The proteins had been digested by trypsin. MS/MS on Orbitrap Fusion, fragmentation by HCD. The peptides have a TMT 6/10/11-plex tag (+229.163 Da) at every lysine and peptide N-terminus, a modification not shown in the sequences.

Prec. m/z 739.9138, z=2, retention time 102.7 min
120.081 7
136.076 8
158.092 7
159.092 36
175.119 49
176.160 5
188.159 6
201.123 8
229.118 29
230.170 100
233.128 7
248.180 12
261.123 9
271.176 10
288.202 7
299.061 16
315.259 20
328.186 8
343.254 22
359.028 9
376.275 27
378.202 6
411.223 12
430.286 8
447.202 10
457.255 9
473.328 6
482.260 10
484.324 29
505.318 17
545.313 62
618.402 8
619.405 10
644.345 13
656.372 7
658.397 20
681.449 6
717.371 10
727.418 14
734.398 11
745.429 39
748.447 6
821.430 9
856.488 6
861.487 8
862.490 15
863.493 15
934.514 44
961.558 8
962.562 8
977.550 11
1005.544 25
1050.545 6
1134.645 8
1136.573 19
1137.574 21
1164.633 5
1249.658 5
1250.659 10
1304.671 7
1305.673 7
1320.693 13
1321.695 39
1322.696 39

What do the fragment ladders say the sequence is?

The precursor, m/z 739.9138 with charge state 2+, has neutral mass 1477.813 Da.

With water plus a proton (19.018) as the starting point, the y ladder from the C-terminus reads:
y1 175.119: +156.101 = R
y2 288.202: +113.083 = L/I
y ion 734.398: +446.196 = a gap, left open
y ion 821.430: +87.032 = S
y ion 934.514: +113.084 = L/I
y ion 1136.573: +202.059 = a gap that may be A + M, or C + V, or D + S (this step gives no order)
From the last y ion to the intact peptide (MH+): 342.25 = L/I with the terminal +229.16

b ladder (N-terminus first), start = proton (1.007):
b1 343.254: +342.247 = L/I with the terminal +229.16
b2 430.286: +87.032 = S
b3 545.313: +115.027 = D
b4 658.397: +113.084 = L/I
b5 745.429: +87.032 = S
b7 1005.544: +260.115 = a gap that may be L/I + M(+15.99), or P + Y (this step gives no order)
Step from the last b ion to MH+ less water: 455.27 = a gap, left open

Given the precursor mass, the b ion at 1005.544 and the y ion at 288.202 break bonds that are 186.08 apart: W

These singly charged ions give only part of the sequence: LSDLS<gap 260.115>WLR. L stands for leucine or isoleucine, which have the same mass.

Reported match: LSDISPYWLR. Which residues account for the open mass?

Gap 260.115 -> PY (260.116)
Calculated mass 1477.813 Da; observed 1477.813 Da.

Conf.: confident
Peak assignments: imm(Y) (136.076), y1-NH3 (158.092), imm(W) (159.092), y1 (175.119), IS internal (201.123), DI internal (229.118), cleaved tag (230.170), PY-CO internal (233.128), PY internal (261.123), y2-NH3 (271.176), y2 (288.202), a1 (315.259), b1 (343.254), y6++ (411.223), b2 (430.286), PYW internal (447.202), y3-NH3 (457.255), b3 (545.313), b4 (658.397), y5-NH3 (717.371), b5-H2O (727.418), y5 (734.398), b5 (745.429), y6 (821.430), y7 (934.514), a7 (977.550), b7 (1005.544), y9 (1136.573), y9 13C (1137.574)